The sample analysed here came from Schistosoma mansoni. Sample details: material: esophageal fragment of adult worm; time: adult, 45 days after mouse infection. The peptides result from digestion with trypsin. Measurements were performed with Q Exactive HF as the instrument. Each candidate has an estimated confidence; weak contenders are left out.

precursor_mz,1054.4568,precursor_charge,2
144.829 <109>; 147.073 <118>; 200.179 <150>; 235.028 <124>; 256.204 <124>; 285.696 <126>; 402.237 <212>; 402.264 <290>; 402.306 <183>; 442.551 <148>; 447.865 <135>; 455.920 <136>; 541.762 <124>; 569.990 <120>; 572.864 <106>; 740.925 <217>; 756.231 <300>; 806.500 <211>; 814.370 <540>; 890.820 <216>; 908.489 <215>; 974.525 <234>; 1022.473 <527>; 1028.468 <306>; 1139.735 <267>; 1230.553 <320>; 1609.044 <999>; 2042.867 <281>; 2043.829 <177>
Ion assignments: 814.370: b7 | 1028.468: b9 +VD | 1230.553: y10-64
Likeliest peptide: REVEANDVDEIEEEEM(ox)R [60%]